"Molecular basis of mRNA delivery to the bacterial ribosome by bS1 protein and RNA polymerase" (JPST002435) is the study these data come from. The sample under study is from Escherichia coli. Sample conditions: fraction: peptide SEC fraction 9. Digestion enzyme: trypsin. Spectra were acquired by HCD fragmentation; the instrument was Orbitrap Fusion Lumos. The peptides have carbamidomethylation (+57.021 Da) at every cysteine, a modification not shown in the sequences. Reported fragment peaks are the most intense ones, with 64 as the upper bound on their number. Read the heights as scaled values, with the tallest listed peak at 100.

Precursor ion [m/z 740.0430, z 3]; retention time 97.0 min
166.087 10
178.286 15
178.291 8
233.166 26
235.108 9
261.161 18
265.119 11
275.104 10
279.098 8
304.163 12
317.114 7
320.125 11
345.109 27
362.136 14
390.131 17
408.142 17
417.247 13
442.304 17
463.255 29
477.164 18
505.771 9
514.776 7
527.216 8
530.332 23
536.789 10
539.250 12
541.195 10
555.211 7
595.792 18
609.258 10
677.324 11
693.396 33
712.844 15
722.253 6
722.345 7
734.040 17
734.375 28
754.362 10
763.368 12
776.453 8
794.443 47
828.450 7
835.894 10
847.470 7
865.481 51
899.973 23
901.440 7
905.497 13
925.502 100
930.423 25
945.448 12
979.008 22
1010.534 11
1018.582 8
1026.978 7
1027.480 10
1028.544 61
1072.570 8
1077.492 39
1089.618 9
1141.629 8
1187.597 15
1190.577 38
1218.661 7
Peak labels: 304.163: y2 +ER | 417.247: y3 +L | 530.332: y4 +I | 693.396: y5 +Y | 794.443: y6 +T | 865.481: y7 +A | 1028.544: y8 +Y | 514.776: y8(2+) | 1141.629: y9 +I | 930.423: b8 | 1077.492: b9 +F | 539.250: b9(2+) | 1190.577: b10 +I | 595.792: b10(2+) | 677.324: b11(2+) +Y | 712.844: b12(2+) +A | 763.368: b13(2+) +T | 901.440: b15(2+) +YI | 847.470: y7-18 | 1010.534: y8-18 | 505.771: y8-18(2+) | 754.362: b13-18(2+) | 835.894: b14-18(2+) | 734.040: prec-18(3+) | 734.375: prec-17(3+) | 233.166: int. FI-28 | 235.108: int. YA | 261.161: int. FI | 265.119: int. TY
Rank 1: KDPPFDTEFIYATYILER
Estimated confidence: confident
Modified residues: none
Mass error: +3.5 ppm
Intensity explained: 53%
Bonds covered: 9 of 17
Protein: Glutathione synthetase (gshB, P58578)
Observed mass: 2217.107 Da
Stretches of unproven order: K1-E8, E17-R18